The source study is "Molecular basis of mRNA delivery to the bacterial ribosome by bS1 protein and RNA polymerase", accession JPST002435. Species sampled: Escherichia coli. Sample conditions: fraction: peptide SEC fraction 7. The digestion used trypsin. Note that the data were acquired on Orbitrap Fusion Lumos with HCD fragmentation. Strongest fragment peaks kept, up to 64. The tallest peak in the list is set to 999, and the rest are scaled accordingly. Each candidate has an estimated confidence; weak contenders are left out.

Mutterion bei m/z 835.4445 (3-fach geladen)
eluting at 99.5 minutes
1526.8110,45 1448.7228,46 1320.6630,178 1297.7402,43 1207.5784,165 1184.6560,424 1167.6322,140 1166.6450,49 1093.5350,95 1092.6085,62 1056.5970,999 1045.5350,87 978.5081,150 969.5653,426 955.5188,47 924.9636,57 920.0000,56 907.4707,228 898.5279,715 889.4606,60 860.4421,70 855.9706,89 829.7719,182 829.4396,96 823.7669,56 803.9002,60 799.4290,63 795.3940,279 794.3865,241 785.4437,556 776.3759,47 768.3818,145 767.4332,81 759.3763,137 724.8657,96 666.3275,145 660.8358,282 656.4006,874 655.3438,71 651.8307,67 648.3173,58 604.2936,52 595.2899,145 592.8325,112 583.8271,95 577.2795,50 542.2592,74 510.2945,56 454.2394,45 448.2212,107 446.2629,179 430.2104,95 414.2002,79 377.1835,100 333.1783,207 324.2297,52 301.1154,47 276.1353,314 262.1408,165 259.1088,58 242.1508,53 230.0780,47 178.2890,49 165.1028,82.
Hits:
1. FQTAFAQLADNLQSALEPILADK: 99%
Mods: none
Chemical formula: C113H178N28O36
Calculated mass: 2503.2959 Da
Intensity explained: 82%
Backbone bonds with an ion: 19 of 22
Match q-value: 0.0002
Protein: Cytidine deaminase (cdd, Q8X648)
Location: 5-27
Observed mass: 2503.312 Da
Residues whose order the peaks leave open: F1-Q2, P18-I19, D22-K23
What each peak is:
262.1408,y2
333.1783,y3
446.2629,y4
656.4006,y6
785.4437,y7
898.5279,y8
969.5653,y9
1056.5970,y10
1184.6560,y11
592.8325,y11²⁺
1297.7402,y12
1526.8110,y14
799.4290,y15²⁺
855.9706,y16²⁺
920.0000,y17²⁺
955.5188,y18²⁺
276.1353,b2
377.1835,b3
448.2212,b4
595.2899,b5
666.3275,b6
794.3865,b7
907.4707,b8
978.5081,b9
1093.5350,b10
1207.5784,b11
1320.6630,b12
1448.7228,b13
767.4332,y7-H2O
1166.6450,y11-H2O
1167.6322,y11-NH3
583.8271,y11-H2O²⁺
259.1088,b2-NH3
430.2104,b4-H2O
577.2795,b5-H2O
648.3173,b6-H2O
776.3759,b7-H2O
889.4606,b8-H2O
829.4396,prec-H2O³⁺
829.7719,prec-NH3³⁺
230.0780,internal DN
242.1508,internal QL
301.1154,internal ADN
324.2297,internal PIL
414.2002,internal LADN
510.2945,internal PILAD